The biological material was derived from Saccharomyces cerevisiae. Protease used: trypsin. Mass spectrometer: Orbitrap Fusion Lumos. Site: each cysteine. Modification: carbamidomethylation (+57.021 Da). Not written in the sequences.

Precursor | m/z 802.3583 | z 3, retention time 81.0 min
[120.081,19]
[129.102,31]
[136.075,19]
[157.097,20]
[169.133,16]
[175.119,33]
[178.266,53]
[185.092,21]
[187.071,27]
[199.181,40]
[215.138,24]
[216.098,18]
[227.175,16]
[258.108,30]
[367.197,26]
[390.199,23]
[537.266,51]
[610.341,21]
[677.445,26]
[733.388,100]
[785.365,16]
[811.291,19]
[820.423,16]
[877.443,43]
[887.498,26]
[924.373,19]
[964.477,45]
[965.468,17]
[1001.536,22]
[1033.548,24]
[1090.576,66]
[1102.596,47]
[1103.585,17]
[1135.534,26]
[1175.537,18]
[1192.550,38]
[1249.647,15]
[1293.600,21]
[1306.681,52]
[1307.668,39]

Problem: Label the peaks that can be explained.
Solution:
- y3, 390.199
- y4, 537.266
- y6, 733.388
- y6^2, 367.197
- y7, 820.423
- y8, 877.443
- y9, 964.477
- y11, 1135.534
- y12, 1192.550
- y13, 1293.600
- b2, 187.071
- b3, 258.108
- b7, 811.291
- b8, 924.373
- y1-H2O, 129.102
- y12-NH3, 1175.537
- internal SP-CO, 157.097
- internal SP, 185.092
- internal TGG, 216.098
- immonium F, 120.081
- immonium Y, 136.075

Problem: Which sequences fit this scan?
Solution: {"GEAM(+15.99)QYDLSTTGGNSGSPVFNEK": "99%"}

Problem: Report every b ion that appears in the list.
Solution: b2, b3, b7 and b8.

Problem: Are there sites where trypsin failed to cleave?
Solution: Zero missed sites.

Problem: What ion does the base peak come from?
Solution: Peak m/z 733.388 -> y6: the last 6 residues (PVFNEK), charge 1+.

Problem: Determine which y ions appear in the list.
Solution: y3, y4, y6, y7, y8, y9, y11, y12 and y13.